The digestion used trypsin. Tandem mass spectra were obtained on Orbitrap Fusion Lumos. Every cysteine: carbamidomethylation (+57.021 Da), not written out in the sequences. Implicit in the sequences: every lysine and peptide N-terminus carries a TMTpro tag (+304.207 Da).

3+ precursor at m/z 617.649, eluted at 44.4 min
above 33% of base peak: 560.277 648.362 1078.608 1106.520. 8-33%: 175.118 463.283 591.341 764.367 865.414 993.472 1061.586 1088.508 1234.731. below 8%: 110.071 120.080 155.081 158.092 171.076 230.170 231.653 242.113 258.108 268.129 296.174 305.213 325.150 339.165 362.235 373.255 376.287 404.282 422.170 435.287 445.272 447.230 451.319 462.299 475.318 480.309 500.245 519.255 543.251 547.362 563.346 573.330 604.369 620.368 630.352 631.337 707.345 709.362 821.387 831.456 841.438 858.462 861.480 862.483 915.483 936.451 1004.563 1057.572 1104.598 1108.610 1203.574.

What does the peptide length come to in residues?
17 residues.

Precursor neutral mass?
Computed: 1849.925 Da. Method: (m/z − 1.00728) × 3.

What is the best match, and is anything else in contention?
#1 GTQGPP(ox)GATGFP(ox)GSAGR: good, 90%

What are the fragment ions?
120.080 is immonium F; 155.081 is internal GP; 158.092 is y1-NH3+; 171.076 is internal P(ox)G; 175.118 is y1+; 242.113 is internal P(ox)GA; 258.108 is internal P(ox)GS; 268.129 is internal GPP(ox); 305.213 is intact tag; 325.150 is internal GPP(ox)G; 339.165 is internal PP(ox)GA; 362.235 is b1+; 435.287 is a2+; 445.272 is b2-H2O+; 447.230 is y5+; 463.283 is b2+; 543.251 is y6-NH3+; 560.277 is y6+; 563.346 is a3+; 573.330 is b3-H2O+; 591.341 is b3+; 620.368 is a4+; 630.352 is b4-H2O+; 631.337 is b4-NH3+; 648.362 is b4+; 707.345 is y7+; 764.367 is y8+; 841.438 is b6-NH3+; 858.462 is b6+; 865.414 is y9+; 915.483 is b7+; 936.451 is y10+; 993.472 is y11+; 1088.508 is y12-H2O+; 1106.520 is y12+; 1203.574 is y13+